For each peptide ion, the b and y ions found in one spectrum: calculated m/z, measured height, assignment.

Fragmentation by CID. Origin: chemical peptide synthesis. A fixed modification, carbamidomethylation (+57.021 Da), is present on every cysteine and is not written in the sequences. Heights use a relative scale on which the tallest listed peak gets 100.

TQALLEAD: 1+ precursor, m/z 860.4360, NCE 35
```
(301.151,4) [b3]
(414.235,11) [b4]
(447.209,4) [y4]
(527.319,25) [b5]
(560.293,9) [y5]
(631.330,22) [y6]
(656.361,73) [b6]
(727.398,100) [b7]
(759.388,1) [y7]
```

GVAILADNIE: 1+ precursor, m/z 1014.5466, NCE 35
```
(341.218,1) [b4]
(454.302,4) [b5]
(525.340,6) [b6]
(561.251,3) [y5]
(640.366,10) [b7]
(674.336,9) [y6]
(754.409,18) [b8]
(787.420,6) [y7]
(858.457,5) [y8]
(867.493,100) [b9]
(957.525,1) [y9]
```

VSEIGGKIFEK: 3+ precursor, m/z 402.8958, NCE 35
```
(147.113,1) [y1]
(187.108,7) [b2]
(316.150,2) [b3]
(389.727,7) [y7++]
(423.224,1) [y3]
(446.269,11) [y8++]
(510.790,57) [y9++]
(536.308,1) [y4]
(554.306,100) [y10++]
```

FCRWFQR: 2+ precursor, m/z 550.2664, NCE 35
```
(175.119,29) [y1]
(303.178,14) [y2]
(308.106,20) [b2]
(396.717,25) [y5++]
(399.181,5) [b5++]
(450.246,32) [y3]
(463.211,8) [b6++]
(464.207,36) [b3]
(476.732,17) [y6++]
(636.325,100) [y4]
(650.287,19) [b4]
(792.426,3) [y5]
(797.355,41) [b5]
(925.414,98) [b6]
```

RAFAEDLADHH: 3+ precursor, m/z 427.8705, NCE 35
```
(147.071,3) [y2++]
(156.077,8) [y1]
(228.146,5) [b2]
(240.104,13) [y4++]
(288.150,9) [b5++]
(293.136,12) [y2]
(296.646,44) [y5++]
(345.664,13) [b6++]
(354.159,33) [y6++]
(375.214,18) [b3]
(402.206,14) [b7++]
(408.163,45) [y3]
(418.680,18) [y7++]
(437.725,2) [b8++]
(446.251,37) [b4]
(454.199,2) [y8++]
(479.200,95) [y4]
(495.238,2) [b9++]
(527.733,3) [y9++]
(563.252,3) [y10++]
(563.767,12) [b10++]
(575.294,39) [b5]
(592.284,29) [y5]
(690.321,100) [b6]
(707.311,16) [y6]
(803.405,14) [b7]
(989.469,2) [b9]
```

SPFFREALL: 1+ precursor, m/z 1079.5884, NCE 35
```
(332.160,5) [b3]
(479.229,7) [b4]
(601.367,9) [y5]
(635.330,40) [b5]
(748.435,38) [y6]
(764.373,27) [b6]
(835.410,22) [b7]
(895.504,40) [y7]
(948.494,100) [b8]
(992.556,11) [y8]
```

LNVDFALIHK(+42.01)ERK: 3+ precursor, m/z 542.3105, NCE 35
```
(228.134,16) [b2]
(327.203,4) [b3]
(426.756,2) [y6++]
(442.230,1) [b4]
(483.298,2) [y7++]
(518.817,10) [y8++]
(592.351,31) [y9++]
(649.864,50) [y10++]
(699.399,100) [y11++]
(739.421,2) [y5]
(756.420,32) [y12++]
```

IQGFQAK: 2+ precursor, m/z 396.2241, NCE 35
```
(242.150,33) [b2]
(299.171,1) [b3]
(339.682,6) [y6++]
(493.277,2) [y4]
(550.298,100) [y5]
(678.357,9) [y6]
```